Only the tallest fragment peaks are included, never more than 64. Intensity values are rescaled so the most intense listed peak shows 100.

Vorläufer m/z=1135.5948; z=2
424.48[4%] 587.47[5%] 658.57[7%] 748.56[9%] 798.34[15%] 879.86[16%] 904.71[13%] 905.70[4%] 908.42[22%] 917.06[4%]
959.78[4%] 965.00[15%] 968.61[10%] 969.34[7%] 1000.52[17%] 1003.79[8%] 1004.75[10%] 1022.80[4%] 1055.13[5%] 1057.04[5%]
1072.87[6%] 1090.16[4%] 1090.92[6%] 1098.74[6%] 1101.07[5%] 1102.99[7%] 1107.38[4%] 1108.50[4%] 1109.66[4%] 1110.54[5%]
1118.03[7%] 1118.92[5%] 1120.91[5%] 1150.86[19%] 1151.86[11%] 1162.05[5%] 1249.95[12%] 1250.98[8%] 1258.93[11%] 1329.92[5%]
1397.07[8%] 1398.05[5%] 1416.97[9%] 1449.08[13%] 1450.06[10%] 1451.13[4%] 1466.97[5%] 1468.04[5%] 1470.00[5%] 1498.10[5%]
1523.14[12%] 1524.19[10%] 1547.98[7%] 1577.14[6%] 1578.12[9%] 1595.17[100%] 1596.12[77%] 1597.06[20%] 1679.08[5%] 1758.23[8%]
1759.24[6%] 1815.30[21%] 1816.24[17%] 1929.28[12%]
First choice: ASIALGYPTFVFVRPSSSQDK (near certain)
Calculated mass: 2269.1743 Da
Mass error: +0.3 ppm
Explained intensity: 68%
Cleavages seen: 13 of 20
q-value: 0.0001
Protein match: NmrA-like domain-containing protein (SELMODRAFT_159626, D8SZ88)
Position in protein: 21-41
Order taken from the database: A1-S2, P15-K21
Fragment annotation:
658.57	b7-18
748.56	y7
798.34	y14^2
879.86	y15^2
904.71	y8
905.70	y8 13C
908.42	y16^2
965.00	y17^2
1000.52	y18^2
1003.79	y9
1057.04	y19^2
1102.99	b11-18
1120.91	b11
1150.86	y10
1151.86	y10 13C
1249.95	y11
1250.98	y11 13C
1397.07	y12
1398.05	y12 13C
1498.10	y13
1523.14	b14
1524.19	b14 13C
1577.14	y14-18
1578.12	y14-17
1595.17	y14
1596.12	y14 13C
1758.23	y15
1759.24	y15 13C
1815.30	y16
1816.24	y16 13C

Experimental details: Sample organism: Selaginella moellendorffii. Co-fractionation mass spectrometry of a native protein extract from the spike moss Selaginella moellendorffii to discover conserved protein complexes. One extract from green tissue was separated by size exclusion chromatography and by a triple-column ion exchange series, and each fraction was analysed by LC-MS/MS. Sample conditions: run type: fraction series; material: green tissue; extract: native protein extract, size exclusion chromatography; fraction: SEC fraction 26. Proteins were cut into peptides with trypsin. What were the spectra measured on? Orbitrap Fusion Lumos. Fragment m/z values are accurate only to about 0.5.